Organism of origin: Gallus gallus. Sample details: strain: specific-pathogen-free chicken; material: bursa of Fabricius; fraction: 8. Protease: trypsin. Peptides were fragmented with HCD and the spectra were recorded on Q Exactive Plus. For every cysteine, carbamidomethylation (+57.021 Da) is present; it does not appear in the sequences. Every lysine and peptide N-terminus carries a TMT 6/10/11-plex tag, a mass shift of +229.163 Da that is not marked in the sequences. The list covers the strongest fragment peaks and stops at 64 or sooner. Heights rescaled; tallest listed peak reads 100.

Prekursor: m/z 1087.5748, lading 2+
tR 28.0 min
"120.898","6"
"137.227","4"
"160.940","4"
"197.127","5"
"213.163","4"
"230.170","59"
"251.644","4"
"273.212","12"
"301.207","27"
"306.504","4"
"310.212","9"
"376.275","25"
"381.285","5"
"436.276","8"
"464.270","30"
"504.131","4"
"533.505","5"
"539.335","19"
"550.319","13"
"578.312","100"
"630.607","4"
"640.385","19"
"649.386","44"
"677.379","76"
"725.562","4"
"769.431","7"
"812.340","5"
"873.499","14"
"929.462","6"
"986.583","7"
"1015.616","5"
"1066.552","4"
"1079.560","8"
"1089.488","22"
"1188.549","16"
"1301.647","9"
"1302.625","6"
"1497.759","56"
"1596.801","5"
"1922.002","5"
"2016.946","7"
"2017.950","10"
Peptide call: AYNVPVLVCCETYK
Posterior probability: 99%
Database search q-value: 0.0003; From protein: Translation initiation factor eIF2B subunit delta (EIF2B4, A0A8V0Y022); Position in protein: 652-665; Taxon: Gallus gallus; Neutral mass: 2173.135 Da; Residues the ladder does not order: P5-V6
Matched peaks:
- 197.13: internal VP
- 230.17: whole tag
- 273.21: a1
- 301.21: b1
- 310.21: internal PVL
- 376.28: y1
- 436.28: a2
- 464.27: b2
- 539.34: y2
- 550.32: a3
- 578.31: b3
- 640.39: y3
- 649.39: a4
- 677.38: b4
- 769.43: y4
- 873.50: b6
- 929.46: y5
- 986.58: b7
- 1089.49: y6
- 1188.55: y7
- 1301.65: y8
- 1497.76: y10